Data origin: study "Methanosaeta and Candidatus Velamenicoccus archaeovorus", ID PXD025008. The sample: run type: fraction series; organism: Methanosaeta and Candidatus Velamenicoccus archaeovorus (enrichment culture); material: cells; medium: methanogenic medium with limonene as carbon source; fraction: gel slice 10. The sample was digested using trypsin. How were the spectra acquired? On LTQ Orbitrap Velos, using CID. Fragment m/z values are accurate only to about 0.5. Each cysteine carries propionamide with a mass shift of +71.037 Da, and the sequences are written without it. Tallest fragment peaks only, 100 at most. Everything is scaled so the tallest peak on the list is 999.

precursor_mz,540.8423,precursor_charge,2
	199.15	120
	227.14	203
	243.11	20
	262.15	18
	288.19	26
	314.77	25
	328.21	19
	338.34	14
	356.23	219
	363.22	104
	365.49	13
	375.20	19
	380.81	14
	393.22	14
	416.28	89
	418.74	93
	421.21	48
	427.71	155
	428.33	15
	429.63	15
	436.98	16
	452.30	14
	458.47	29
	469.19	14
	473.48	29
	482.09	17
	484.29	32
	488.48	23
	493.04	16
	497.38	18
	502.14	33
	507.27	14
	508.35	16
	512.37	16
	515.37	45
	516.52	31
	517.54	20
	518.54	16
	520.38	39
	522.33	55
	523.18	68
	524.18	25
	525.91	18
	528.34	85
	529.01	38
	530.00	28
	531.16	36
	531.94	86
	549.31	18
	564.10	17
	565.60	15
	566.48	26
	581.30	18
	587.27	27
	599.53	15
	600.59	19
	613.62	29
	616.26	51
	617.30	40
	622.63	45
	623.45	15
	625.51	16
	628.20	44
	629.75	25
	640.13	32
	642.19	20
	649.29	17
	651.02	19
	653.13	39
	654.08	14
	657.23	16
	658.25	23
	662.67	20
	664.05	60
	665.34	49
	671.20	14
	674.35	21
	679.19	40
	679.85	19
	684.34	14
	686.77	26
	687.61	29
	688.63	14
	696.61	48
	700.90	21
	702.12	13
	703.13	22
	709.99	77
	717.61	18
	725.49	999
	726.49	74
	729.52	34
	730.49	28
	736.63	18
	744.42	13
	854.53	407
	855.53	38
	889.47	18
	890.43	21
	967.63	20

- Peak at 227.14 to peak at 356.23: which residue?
  They sit 129.09 apart, and that matches glutamate (E) (residue mass 129.04).

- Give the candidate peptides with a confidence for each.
  1. ILEPLVQLR: 0.99

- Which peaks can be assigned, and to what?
  a2 at 199.15, b2 at 227.14, y2 at 288.19, y5 2+ at 314.77, b3 at 356.23, y6 2+ at 363.22, y3 at 416.28, y7-H2O 2+ at 418.74, y7 2+ at 427.71, y8 2+ at 484.29, y4 at 515.37, p-H2O 2+ at 531.94, b5 at 566.48, b6 at 665.34, y6 at 725.49, y6 isotope at 726.49, y7 at 854.53, y7 isotope at 855.53

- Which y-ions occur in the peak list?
  y2, y3, y4, y5, y6, y7 and y8.